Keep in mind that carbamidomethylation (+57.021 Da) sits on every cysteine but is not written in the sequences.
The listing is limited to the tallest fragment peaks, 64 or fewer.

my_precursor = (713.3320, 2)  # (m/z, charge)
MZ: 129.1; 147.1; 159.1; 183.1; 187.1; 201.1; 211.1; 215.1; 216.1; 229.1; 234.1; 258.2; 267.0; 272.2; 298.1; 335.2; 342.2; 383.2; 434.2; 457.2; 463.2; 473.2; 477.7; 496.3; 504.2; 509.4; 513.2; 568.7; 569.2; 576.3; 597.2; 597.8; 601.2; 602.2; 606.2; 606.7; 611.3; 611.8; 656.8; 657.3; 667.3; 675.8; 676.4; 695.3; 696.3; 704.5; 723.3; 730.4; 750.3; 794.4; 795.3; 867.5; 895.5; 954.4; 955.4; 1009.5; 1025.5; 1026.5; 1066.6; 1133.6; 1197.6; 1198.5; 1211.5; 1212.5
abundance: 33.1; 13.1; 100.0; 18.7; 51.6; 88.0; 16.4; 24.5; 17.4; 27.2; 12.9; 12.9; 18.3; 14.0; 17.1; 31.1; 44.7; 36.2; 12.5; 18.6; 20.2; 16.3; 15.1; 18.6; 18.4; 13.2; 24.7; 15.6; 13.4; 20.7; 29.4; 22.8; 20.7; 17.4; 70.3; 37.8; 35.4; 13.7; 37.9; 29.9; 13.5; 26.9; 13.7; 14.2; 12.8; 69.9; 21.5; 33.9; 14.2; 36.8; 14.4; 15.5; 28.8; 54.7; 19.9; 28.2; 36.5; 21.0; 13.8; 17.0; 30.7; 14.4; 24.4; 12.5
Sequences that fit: {"LTWASHEKMHEG": "99%"}
Elemental formula: C62H92N18O19S | Monoisotopic mass: 1424.6507 Da | Bond coverage: 11 of 11 | Protein: Protein S100-A9 (S100A9, P06702) | Position in protein: 86-97 | Cleavage: one end was not made by the enzyme | Order not fixed by the main ion series: none
Interpreted peaks:
159.1 → imm W
606.2 → y10^2
704.5 → precursor-H2O^2
954.4 → y8
187.1 → a2
342.2 → y3
656.8 → y11^2
1025.5 → y9
383.2 → b3-H2O
611.3 → b10^2
730.4 → y6
675.8 → b11^2
513.2 → y9^2
215.1 → b2
1211.5 → y10
1026.5 → y9 iso1
601.2 → y5
955.4 → y8 iso1
473.2 → y4
867.5 → y7
477.7 → y8^2
1066.6 → b9-H2O
434.2 → y7^2
1212.5 → y10 iso1

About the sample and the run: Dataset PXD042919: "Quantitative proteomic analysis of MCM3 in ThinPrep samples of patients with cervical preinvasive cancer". Source organism: Homo sapiens. Pilot clinical proteomics study testing whether proteins measured in residual ThinPrep cervical cytology samples (notably MCM3 and EVPL) can discriminate women with no lesion (NILM), ASC-US and low-grade lesion or worse (≥LSIL). These runs are the label-free DDA shotgun analyses of individual patient ThinPrep samples, measured in monthly batches on two Orbitrap instruments; targeted PRM was used for quantification. Protease for the digest: trypsin. Expect fragment mass errors of up to 0.5 m/z.